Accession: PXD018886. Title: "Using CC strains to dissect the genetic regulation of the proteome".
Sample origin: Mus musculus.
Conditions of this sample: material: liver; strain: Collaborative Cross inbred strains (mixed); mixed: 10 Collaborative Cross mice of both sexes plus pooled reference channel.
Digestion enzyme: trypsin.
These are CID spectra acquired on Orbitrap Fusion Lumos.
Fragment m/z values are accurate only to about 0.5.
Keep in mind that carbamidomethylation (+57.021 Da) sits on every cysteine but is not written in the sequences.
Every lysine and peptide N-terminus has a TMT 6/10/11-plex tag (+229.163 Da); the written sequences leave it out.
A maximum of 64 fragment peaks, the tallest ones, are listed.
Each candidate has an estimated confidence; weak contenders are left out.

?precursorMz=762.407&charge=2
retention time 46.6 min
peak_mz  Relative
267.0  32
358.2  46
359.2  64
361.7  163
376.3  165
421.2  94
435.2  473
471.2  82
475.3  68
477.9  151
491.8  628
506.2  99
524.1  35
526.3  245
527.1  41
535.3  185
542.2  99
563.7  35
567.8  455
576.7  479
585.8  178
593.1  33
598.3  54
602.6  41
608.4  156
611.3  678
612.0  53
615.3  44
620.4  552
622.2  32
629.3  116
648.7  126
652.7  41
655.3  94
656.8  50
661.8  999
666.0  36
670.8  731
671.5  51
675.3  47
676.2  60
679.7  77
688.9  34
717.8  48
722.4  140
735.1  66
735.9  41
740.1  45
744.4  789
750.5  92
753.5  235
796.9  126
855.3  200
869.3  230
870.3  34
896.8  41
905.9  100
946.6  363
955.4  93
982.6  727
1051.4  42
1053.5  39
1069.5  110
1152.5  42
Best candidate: QIHNFISTSTF
Conf.: confident
Modified residues: only the fixed ones
Formula: C67[13C]4H107N16[15N]O20
Calculated monoisotopic mass: 1522.7983 Da
Explained intensity: 29%
Bond coverage: 8 of 10
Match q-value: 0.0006
Source protein: Alcohol dehydrogenase 1 (Adh1, P00329)
Residues: 137-147
Taxon: Mus musculus
Order not shown by the fragments: T8-S9, T10-F11
Explained peaks:
y2 267.0
y5 542.2
y6 655.3
y9 1053.5
b1 358.2
b2 471.2
b3 608.4
b4 722.4
b5 869.3
b5²⁺ 435.2
b6 982.6
b6²⁺ 491.8
b7 1069.5
b7²⁺ 535.3
b8-H2O 1152.5
prec-H2O²⁺ 753.5
b5 iso1 870.3